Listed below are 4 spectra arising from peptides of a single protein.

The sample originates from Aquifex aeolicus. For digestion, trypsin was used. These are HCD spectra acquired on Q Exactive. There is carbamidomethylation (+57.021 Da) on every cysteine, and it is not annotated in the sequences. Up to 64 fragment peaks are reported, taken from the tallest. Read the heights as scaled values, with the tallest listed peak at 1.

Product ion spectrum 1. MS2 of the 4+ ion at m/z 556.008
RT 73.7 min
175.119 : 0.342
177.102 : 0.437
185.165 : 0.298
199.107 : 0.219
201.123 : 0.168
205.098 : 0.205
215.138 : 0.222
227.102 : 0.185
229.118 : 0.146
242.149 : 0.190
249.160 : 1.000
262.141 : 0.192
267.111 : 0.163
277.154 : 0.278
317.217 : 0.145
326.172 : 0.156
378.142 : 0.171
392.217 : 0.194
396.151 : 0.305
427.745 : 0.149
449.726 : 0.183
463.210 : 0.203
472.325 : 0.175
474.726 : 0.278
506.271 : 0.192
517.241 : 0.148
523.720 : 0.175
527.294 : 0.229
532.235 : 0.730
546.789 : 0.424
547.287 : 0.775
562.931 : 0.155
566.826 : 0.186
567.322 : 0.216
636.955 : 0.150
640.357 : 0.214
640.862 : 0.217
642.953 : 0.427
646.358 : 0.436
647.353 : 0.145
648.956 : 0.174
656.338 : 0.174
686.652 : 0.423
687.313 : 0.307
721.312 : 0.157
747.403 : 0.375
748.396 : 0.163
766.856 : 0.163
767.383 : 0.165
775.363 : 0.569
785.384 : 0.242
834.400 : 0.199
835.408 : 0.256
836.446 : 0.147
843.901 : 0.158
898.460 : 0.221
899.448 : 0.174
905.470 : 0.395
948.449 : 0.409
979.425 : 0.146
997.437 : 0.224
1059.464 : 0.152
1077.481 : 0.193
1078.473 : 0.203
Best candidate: YLEEHPEVFEYEEHKDK (very strong, 99%)
Fragment assignments:
| m/z | ion |
|---|---|
| 249.160 | a2 |
| 775.363 | y12++ |
| 686.652 | y16+++ |
| 948.449 | y7 |
| 396.151 | internal EEH |
| 277.154 | b2 |
| 474.726 | y7++ |
| 785.384 | y6 |
| 527.294 | y4 |
| 1077.481 | y8 |
| 262.141 | y2 |
| 656.338 | y5 |
| 648.956 | y15+++ |
| 378.142 | internal EEH-H2O |
| 767.383 | y6-H2O |
| 766.856 | y12-NH3++ |
| 843.901 | y13++ |
| 326.172 | internal PEV |
| 562.931 | y13+++ |
| 1059.464 | y8-H2O |
| 517.241 | y12+++ |

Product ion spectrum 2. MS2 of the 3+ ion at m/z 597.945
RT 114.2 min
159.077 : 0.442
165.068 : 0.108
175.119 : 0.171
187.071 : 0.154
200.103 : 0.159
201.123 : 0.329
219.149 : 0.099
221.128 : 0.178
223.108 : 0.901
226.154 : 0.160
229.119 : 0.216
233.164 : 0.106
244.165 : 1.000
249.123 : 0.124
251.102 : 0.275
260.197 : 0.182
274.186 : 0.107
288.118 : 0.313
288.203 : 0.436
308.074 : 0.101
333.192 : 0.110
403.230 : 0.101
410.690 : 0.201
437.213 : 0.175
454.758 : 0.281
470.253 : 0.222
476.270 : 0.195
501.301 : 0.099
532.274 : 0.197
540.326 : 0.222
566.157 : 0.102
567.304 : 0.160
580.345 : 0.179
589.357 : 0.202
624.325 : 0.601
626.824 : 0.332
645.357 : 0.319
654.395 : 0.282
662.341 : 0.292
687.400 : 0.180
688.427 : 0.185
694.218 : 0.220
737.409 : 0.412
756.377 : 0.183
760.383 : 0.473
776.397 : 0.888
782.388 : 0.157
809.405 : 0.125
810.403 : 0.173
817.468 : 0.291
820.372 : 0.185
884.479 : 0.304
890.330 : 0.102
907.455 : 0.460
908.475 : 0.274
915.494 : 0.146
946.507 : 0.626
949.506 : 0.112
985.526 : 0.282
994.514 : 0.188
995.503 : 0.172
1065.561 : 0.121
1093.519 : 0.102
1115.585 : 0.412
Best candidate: M[Oxidation]CEEAGITFIGPHWK (very strong, 99%)
Fragment assignments:
| m/z | ion |
|---|---|
| 624.325 | y5 |
| 737.409 | y6 |
| 884.479 | y7 |
| 985.526 | y8 |
| 470.253 | y3 |
| 694.218 | b6 |
| 567.304 | y4 |
| 333.192 | y2 |
| 566.157 | b4 |
| 890.330 | b8-H2O |
| 308.074 | b2 |

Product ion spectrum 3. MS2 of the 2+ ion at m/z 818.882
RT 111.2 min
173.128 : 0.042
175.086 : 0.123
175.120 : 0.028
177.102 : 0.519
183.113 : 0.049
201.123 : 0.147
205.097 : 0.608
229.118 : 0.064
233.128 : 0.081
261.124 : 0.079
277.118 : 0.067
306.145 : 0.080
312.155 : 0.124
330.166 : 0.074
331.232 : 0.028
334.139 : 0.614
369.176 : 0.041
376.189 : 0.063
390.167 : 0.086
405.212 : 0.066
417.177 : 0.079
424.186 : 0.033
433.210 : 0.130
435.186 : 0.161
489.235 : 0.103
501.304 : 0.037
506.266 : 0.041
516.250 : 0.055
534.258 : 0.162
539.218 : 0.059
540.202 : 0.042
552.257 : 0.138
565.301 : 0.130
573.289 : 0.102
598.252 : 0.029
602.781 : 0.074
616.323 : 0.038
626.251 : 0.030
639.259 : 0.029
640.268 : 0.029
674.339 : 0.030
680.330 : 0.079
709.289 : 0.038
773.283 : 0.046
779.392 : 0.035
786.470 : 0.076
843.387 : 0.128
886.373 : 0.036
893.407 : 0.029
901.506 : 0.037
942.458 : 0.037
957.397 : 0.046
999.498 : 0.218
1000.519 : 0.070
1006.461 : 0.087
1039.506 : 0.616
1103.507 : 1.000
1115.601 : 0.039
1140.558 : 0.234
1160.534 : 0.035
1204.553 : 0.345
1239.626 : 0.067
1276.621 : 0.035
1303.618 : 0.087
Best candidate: GFEVTPYYDSM[Oxidation]IAK (very strong, 99%)
Fragment assignments:
| m/z | ion |
|---|---|
| 1103.507 | y9 |
| 1039.506 | y9-CH4SO |
| 334.139 | b3 |
| 205.097 | b2 |
| 177.102 | a2 |
| 1204.553 | y10 |
| 1140.558 | y10-CH4SO |
| 534.258 | b5 |
| 201.123 | y2-NH3 |
| 552.257 | y9++ |
| 565.301 | y5 |
| 433.210 | b4 |
| 843.387 | y7 |
| 312.155 | internal EVT-H2O |
| 1303.618 | y11 |
| 1006.461 | y8 |
| 233.128 | internal PY-CO |
| 306.145 | a3 |
| 261.124 | internal PY |
| 680.330 | y6 |
| 330.166 | internal EVT |
| 602.781 | y10++ |
| 277.118 | internal FE |
| 1239.626 | y11-CH4SO |
| 405.212 | a4 |
| 229.118 | internal EV |
| 376.189 | internal FEV |
| 516.250 | b5-H2O |
| 773.283 | internal PYYDSM[Oxidation] |
| 501.304 | y5-CH4SO |
| 942.458 | y8-CH4SO |
| 779.392 | y7-CH4SO |
| 424.186 | internal PYY |
| 331.232 | y3 |

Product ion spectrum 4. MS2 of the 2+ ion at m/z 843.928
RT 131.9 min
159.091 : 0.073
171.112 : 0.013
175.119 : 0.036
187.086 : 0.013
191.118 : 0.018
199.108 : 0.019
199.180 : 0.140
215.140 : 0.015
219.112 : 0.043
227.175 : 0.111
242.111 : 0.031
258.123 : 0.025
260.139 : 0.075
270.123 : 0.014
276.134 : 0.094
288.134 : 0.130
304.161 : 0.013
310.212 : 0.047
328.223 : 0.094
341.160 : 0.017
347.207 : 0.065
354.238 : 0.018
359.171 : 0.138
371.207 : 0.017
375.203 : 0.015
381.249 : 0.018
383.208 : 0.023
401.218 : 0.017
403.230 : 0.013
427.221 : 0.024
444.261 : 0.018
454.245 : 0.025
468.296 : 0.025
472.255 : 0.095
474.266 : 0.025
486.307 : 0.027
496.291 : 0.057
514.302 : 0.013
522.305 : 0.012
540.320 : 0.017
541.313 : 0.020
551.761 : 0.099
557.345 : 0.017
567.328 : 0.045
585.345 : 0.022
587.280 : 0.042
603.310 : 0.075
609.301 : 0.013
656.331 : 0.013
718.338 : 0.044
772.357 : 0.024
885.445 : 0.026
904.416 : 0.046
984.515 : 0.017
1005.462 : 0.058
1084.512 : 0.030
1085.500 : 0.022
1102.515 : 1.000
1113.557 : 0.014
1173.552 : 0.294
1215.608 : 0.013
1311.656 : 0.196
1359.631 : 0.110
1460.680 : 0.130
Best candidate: LITWAPTWDEAVER (very strong, 99%)
Fragment assignments:
| m/z | ion |
|---|---|
| 1102.515 | y9 |
| 1173.552 | y10 |
| 199.180 | a2 |
| 359.171 | internal TWA |
| 288.134 | internal TW |
| 1460.680 | y12 |
| 227.175 | b2 |
| 1359.631 | y11 |
| 551.761 | y9++ |
| 472.255 | internal ITWA |
| 328.223 | b3 |
| 260.139 | internal TW-CO |
| 603.310 | y5 |
| 159.091 | Imm-W |
| 1005.462 | y8 |
| 496.291 | b4-H2O |
| 310.212 | b3-H2O |
| 904.416 | y7 |
| 567.328 | b5-H2O |
| 718.338 | y6 |
| 587.280 | y10++ |
| 175.119 | y1 |
| 1084.512 | y9-H2O |
| 486.307 | a4 |
| 474.266 | y4 |
| 258.123 | internal WA |
| 383.208 | internal ITW-H2O |
| 585.345 | b5 |
| 199.108 | internal PT |
| 557.345 | a5 |
| 401.218 | internal ITW |
| 341.160 | internal TWA-H2O |
| 215.140 | internal IT |
| 270.123 | internal TW-H2O |
| 514.302 | b4 |
| 171.112 | internal AV |
| 403.230 | y3 |
| 304.161 | y2 |

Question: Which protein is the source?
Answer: Pyruvate carboxylase n-terminal domain (pycB, O67483).

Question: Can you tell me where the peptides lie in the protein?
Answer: MCEEAGITFIGPHWK (93-107), GFEVTPYYDSMIAK (374-387), LITWAPTWDEAVER (388-401), YLEEHPEVFEYEEHKDK (439-455).

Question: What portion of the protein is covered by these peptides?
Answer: 13% of the protein: 60 of 472 residues.